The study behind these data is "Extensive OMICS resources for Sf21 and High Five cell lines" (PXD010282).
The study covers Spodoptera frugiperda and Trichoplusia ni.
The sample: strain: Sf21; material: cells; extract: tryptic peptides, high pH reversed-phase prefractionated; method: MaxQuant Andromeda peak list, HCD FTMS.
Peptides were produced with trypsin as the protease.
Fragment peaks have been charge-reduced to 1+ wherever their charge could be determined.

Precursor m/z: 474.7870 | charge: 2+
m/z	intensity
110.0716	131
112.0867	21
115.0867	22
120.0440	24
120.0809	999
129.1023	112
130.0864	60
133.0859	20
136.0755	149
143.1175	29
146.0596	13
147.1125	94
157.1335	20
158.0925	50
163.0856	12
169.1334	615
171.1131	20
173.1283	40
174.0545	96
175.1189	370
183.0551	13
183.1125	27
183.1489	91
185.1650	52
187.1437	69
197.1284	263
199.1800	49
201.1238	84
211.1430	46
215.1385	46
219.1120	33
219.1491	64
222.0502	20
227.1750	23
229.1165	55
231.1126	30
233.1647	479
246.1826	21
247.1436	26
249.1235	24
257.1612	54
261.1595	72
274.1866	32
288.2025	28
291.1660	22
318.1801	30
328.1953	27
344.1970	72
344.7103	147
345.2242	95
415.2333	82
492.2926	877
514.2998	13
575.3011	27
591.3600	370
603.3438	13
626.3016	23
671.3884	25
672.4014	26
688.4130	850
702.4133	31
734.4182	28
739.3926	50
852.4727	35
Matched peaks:
mz,ion
175.1189,y1
274.1866,y2
345.2242,y3
492.2926,y4
591.3600,y5
688.4130,y6
344.7103,y6²⁺
261.1595,b2
158.0925,y1-NH3
257.1612,y2-NH3
328.1953,y3-NH3
671.3884,y6-NH3
233.1647,a2
143.1175,int(AV-CO)
169.1334,int(PV-CO)
171.1131,int(AV)
183.1489,int(LP-CO)
197.1284,int(PV)
211.1430,int(LP)
219.1120,int(FA)
219.1491,int(VF-CO)
247.1436,int(VF)
318.1801,int(VFA)
344.1970,int(PVF)
415.2333,int(PVFA)
514.2998,int(PVFAV)
112.0867,imm. R-NH3
120.0809,imm. F
Match: FLPVFAVR
P(correct): 0.99
Modified residues: none; Monoisotopic mass: 947.5593 Da; Precursor mass error: +0.2 ppm; Matched intensity: 79%; Order not shown by the fragments: F1-L2